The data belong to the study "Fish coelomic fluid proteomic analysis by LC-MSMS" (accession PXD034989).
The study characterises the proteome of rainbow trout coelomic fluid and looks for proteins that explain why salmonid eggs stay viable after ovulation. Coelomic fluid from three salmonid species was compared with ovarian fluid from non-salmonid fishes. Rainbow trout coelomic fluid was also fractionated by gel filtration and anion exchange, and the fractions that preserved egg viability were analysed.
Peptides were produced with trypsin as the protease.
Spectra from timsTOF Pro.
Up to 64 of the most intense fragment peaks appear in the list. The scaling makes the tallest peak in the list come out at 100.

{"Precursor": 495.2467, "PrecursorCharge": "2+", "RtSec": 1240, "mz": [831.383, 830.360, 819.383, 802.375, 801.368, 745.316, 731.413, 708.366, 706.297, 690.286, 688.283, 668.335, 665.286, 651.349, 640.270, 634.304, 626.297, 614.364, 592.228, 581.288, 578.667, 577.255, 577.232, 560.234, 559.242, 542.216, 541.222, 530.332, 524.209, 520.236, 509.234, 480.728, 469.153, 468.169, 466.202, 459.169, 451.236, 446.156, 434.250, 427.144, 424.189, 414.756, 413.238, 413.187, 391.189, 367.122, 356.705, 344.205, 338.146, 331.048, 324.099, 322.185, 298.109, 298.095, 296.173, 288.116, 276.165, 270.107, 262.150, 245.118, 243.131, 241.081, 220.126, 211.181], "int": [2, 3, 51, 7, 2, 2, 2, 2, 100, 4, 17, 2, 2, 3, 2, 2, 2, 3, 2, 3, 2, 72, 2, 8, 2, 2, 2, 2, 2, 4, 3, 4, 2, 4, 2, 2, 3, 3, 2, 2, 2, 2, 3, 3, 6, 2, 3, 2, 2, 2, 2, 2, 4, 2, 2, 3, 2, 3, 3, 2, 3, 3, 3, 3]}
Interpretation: GLLEGEESR
Certainty: confident
Mods: none; Elemental formula: C40H68N12O17; Monoisotopic mass: 988.4825 Da; Bond coverage: 6 of 8; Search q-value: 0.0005; Observed mass: 988.479 Da; Order taken from the database: G1-L2, S8-R9
Matched peaks: LE internal = 243.131; y2+ = 262.150; y3+ = 391.189; b4+ = 413.238; y4+ = 520.236; y5-H2O+ = 559.242; y5-NH3+ = 560.234; y5+ = 577.255; b6-H2O+ = 581.288; y6-H2O+ = 688.283; y6+ = 706.297; y7-H2O+ = 801.368; y7+ = 819.383